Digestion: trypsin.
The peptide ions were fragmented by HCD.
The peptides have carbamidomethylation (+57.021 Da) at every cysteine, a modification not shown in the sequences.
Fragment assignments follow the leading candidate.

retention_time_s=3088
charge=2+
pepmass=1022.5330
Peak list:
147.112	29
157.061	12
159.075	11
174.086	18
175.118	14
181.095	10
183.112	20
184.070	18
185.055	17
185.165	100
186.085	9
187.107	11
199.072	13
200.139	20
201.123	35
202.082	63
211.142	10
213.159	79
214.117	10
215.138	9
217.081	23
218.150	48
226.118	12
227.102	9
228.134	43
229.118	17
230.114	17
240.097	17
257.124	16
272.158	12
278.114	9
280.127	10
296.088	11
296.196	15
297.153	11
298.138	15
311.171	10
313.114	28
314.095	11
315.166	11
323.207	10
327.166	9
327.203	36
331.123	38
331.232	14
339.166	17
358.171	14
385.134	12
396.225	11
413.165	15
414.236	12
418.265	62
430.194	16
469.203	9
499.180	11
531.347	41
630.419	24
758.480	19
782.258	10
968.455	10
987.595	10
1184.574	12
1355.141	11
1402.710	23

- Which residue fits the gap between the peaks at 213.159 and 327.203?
  The difference is 114.044, which corresponds to asparagine (N), residue mass 114.043.

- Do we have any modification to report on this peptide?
  No, there is none to report.

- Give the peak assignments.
  147.112 (y1), 218.150 (y2), 331.232 (y3), 418.265 (y4), 531.347 (y5), 630.419 (y6), 758.480 (y7), 987.595 (y9), 1402.710 (y13), 213.159 (b2), 327.203 (b3), 414.236 (b4), 200.139 (y2-H2O), 201.123 (y2-NH3), 396.225 (b4-H2O), 185.165 (a2), 174.086 (int NS-CO), 184.070 (int NS-H2O), 199.072 (int SE-H2O), 202.082 (int NS), 214.117 (int VN), 217.081 (int SE), 228.134 (int LN), 229.118 (int EV), 230.114 (int TQ), 257.124 (int QQ), 272.158 (int SLA), 297.153 (int LNS-H2O), 313.114 (int NSE-H2O), 315.166 (int LNS), 331.123 (int NSE), 358.171 (int TQQ), 430.194 (int NSEV)

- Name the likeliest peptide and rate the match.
  1. VLNSEVNDDATQQVLSLAK	99%

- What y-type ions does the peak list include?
  y1, y2, y3, y4, y5, y6, y7, y9 and y13.

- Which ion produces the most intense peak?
  m/z 185.165 is assigned as a2, that is, the first 2 residues (VL), charge 1+, minus CO.

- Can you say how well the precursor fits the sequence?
  Theoretical m/z = 1022.5315, thus error = +1.5 ppm.